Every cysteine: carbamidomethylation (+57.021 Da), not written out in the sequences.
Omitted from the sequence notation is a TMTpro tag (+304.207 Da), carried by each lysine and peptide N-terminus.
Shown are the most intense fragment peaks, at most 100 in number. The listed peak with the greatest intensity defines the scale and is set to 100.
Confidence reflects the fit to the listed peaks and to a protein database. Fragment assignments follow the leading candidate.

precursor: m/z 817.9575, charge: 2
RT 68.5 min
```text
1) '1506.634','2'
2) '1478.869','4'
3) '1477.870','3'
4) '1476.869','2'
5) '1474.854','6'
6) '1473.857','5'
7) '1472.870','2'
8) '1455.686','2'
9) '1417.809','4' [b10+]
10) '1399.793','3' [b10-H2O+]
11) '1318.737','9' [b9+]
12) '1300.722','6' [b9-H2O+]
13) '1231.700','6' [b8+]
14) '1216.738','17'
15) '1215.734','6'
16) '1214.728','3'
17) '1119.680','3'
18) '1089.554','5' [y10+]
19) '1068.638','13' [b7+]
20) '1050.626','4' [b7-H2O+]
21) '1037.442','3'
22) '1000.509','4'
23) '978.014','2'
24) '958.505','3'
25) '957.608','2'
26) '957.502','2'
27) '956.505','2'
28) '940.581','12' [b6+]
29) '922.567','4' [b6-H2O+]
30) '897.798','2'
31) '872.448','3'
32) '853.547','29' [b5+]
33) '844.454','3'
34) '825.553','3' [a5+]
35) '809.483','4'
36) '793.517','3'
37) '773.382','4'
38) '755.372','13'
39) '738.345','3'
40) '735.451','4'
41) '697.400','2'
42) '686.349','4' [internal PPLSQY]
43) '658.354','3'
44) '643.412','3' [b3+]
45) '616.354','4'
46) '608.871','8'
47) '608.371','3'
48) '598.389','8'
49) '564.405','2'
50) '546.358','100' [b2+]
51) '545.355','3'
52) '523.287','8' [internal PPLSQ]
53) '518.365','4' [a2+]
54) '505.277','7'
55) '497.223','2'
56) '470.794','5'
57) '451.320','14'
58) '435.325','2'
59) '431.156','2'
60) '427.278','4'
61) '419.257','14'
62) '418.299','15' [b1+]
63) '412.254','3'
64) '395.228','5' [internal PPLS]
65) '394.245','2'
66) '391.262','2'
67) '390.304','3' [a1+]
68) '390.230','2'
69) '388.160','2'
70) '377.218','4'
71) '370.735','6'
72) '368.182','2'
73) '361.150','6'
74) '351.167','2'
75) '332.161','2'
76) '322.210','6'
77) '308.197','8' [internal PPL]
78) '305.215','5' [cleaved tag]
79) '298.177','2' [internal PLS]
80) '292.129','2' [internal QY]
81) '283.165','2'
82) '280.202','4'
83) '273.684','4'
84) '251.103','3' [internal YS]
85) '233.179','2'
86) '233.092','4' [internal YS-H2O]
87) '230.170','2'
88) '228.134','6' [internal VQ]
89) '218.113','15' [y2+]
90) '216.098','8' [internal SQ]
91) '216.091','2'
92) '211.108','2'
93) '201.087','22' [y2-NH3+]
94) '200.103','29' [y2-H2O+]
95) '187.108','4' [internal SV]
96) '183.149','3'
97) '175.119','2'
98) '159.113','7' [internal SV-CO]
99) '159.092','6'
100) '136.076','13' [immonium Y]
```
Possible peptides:
1. LQPPLSQYSVQA [99%]
Mods: only the fixed ones
Chemical formula: C68[13C]7H120N16[15N]2O22
Monoisotopic mass: 1633.9000 Da
Backbone bonds with an ion: 9 of 11
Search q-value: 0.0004
Source protein: Tenascin-R (Tnr, Q8BYI9)
Protein's organism: Mus musculus
Stretches of unproven order: P4-L5, Q11-A12

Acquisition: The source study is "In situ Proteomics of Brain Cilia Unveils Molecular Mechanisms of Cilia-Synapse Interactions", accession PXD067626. Derived from Mus musculus. The sample: extract: streptavidin-enriched biotinylated proteins; fraction: fraction 6. Proteins were cut into peptides with trypsin. Fragmentation mode: HCD.